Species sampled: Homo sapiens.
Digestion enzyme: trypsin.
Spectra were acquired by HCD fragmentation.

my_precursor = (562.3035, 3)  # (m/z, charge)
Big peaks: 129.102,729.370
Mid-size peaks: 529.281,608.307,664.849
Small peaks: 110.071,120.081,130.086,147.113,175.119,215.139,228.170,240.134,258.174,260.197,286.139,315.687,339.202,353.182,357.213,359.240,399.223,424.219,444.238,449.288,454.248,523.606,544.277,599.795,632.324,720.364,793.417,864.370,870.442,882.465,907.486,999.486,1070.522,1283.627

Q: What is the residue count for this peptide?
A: It has 14 residues.

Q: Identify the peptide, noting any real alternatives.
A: {"VKELQAEQEDRALR": "confident, 99%"}

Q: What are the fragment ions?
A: y(1) = 175.119, y(3) = 359.240, y(4)++ = 258.174, y(5)++ = 315.687, y(7)++ = 444.238, y(9)++ = 544.277, y(10)++ = 608.307, y(11)++ = 664.849, y(12)++ = 729.370, y(13)++ = 793.417, y(13)+++ = 529.281, b(2) = 228.170, b(3) = 357.213, y(7)-NH3 = 870.442, y(8)-NH3 = 999.486, y(9)-NH3 = 1070.522, y(10)-NH3++ = 599.795, y(12)-H2O++ = 720.364, b(3)-H2O = 339.202